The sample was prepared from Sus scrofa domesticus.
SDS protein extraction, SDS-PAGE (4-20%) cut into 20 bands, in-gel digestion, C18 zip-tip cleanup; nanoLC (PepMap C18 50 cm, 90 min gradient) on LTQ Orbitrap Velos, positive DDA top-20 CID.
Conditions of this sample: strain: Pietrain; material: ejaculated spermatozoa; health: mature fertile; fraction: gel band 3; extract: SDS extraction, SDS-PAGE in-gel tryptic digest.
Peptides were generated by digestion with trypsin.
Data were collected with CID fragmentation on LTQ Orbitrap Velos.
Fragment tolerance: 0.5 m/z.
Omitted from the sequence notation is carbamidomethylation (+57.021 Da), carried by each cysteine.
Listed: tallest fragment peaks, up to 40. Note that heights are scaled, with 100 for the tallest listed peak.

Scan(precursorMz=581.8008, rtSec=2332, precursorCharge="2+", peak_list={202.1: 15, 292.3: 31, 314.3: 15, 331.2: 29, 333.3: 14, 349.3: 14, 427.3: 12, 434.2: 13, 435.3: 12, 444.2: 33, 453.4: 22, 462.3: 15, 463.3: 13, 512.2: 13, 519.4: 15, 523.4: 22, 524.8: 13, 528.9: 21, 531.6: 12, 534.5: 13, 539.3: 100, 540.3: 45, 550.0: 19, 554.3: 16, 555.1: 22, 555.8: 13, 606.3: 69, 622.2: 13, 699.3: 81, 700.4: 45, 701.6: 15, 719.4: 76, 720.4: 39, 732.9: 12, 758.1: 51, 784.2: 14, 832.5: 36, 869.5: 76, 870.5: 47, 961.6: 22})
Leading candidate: NSEILSSVEGK (0.99)
PTMs: none; Chemical formula: C48H83N13O20; Theoretical neutral mass: 1161.5877 Da; Explained intensity: 32%; Bond coverage: 7 of 10; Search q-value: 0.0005; Measured neutral mass: 1161.587 Da
Explained peaks: b2 202.1, b3 331.2, y3 333.3, b4-NH3 427.3, b4 444.2, y5 519.4, y10²⁺ 524.8, y6 606.3, y7 719.4, y7 M+1 720.4, y8 832.5, y9 961.6